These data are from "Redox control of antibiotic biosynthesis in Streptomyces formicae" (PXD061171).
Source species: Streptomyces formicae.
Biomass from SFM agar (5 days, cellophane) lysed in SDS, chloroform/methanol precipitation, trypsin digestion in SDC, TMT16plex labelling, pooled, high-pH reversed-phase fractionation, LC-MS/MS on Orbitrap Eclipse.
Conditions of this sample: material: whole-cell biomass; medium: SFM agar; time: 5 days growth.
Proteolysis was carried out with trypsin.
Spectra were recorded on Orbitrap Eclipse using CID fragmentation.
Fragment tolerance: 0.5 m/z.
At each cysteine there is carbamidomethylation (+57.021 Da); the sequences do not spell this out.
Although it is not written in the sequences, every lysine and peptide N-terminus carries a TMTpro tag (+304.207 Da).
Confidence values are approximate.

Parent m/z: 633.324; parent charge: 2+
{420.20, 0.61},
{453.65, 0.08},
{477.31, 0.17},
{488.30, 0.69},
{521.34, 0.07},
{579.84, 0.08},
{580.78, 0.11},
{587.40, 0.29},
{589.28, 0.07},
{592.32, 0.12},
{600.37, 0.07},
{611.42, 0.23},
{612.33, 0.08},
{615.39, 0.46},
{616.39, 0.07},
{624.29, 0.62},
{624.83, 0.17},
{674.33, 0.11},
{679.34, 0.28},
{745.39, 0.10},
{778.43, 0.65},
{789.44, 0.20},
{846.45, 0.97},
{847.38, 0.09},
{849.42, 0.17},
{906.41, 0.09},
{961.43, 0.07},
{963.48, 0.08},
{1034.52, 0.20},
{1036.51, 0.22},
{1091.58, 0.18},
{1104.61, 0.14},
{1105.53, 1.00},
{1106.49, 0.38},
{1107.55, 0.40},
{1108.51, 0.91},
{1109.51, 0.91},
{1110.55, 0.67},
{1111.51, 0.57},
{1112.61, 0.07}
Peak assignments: 488.30 [y6], 674.33 [y8 +GE], 745.39 [y9 +A], 846.45 [y10 +T], 420.20 [b1 +D], 521.34 [b2 +T], 592.32 [b3 +A], 778.43 [b5 +GE], 849.42 [b6 +A], 906.41 [b7 +G], 963.48 [b8 +G], 1034.52 [b9 +A], 1091.58 [b10 +G], 600.37 [y7-NH3], 624.29 [parent-H2O²⁺], 847.38 [y10 isotope]
Possible sequences:
- DTAGEAGGAGR 0.99
Elemental formula: C44[13C]7H85N15[15N]2O20
Calculated monoisotopic mass: 1264.6332 Da
Share of listed intensity explained: 39%
Bond coverage: 9 of 10
Source protein: Ribulose-5-phosphate 4-epimerase-related epimerase and aldolase (KY5_1763c, A0A291Q4W4)
Taxon: Streptomyces formicae